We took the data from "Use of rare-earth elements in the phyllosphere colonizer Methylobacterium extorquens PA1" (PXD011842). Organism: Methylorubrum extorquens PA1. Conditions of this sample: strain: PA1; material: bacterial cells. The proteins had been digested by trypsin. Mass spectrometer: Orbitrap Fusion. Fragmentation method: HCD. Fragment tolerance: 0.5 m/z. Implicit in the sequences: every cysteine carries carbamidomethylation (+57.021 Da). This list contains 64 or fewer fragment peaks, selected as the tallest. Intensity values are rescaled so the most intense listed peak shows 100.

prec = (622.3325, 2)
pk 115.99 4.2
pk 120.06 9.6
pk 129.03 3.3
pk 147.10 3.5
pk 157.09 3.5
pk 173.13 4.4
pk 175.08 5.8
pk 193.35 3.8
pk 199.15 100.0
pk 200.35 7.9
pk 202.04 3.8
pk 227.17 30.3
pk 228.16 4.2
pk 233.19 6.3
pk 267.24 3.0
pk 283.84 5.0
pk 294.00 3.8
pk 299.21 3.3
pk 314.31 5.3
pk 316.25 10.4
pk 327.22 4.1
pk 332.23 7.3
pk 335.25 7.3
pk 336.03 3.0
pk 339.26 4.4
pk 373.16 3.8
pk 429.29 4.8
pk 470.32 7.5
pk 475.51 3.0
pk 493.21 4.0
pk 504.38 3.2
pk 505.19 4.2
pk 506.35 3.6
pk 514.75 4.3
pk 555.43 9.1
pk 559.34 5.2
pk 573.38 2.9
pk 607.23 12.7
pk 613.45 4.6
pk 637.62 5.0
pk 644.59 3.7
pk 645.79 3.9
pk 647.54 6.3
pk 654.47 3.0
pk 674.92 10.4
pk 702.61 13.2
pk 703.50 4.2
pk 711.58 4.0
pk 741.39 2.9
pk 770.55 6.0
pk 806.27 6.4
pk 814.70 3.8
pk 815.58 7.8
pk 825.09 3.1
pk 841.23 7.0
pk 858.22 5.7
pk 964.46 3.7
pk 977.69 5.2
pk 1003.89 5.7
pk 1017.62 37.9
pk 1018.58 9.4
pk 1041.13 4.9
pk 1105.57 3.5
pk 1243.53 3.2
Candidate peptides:
1. IISDIFGYTSK - 0.99
Modifications: none; Elemental formula: C58H90N12O18; Monoisotopic mass: 1242.6496 Da; Matched intensity: 50%; Bonds covered: 7 of 10
Peak annotations:
| m/z | ion |
|---|---|
| 120.06 | F immonium |
| 147.10 | y1+ |
| 199.15 | a2+ |
| 227.17 | b2+ |
| 314.31 | b3+ |
| 335.25 | y3+ |
| 429.29 | b4+ |
| 555.43 | y5+ |
| 613.45 | prec-H2O++ |
| 702.61 | y6+ |
| 703.50 | y6+ M+1 |
| 815.58 | y7+ |
| 1017.62 | y9+ |
| 1018.58 | y9+ M+1 |